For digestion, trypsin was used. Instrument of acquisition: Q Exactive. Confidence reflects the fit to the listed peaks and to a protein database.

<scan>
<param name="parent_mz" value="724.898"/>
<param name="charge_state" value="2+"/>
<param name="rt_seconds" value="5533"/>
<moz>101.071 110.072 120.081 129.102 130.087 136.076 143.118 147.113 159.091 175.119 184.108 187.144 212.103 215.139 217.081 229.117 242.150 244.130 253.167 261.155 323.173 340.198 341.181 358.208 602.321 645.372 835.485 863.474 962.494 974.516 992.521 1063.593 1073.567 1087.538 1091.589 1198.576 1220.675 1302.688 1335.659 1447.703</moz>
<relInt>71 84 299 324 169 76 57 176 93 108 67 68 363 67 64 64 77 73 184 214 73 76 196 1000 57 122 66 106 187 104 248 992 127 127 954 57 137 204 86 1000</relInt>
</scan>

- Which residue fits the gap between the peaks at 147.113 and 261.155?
  Subtraction gives 114.042, which matches the residue mass of asparagine (N) (114.043).

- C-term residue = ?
  K = lysine.

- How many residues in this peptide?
  The peptide has 12 residues.

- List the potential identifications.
  LDFLRPYSVPNK - 0.99

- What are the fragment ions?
  120.08 F immonium; 129.10 y1-H2O+; 130.09 y1-NH3+; 136.08 Y immonium; 147.11 y1+; 184.11 internal PN-CO; 212.10 internal PN; 229.12 b2+; 244.13 y2-NH3+; 261.16 y2+; 340.20 y3-H2O+; 341.18 y3-NH3+; 358.21 y3+; 645.37 b5+; 974.52 b8-H2O+; 992.52 b8+; 1063.59 a9+; 1073.57 b9-H2O+; 1091.59 b9+; 1220.68 y10+; 1302.69 b11+

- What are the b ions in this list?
  b2, b5, b8, b9 and b11.

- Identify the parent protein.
  Proteasome subunit beta type-7 (Psmb7, Q9JHW0), residues 226 to 237.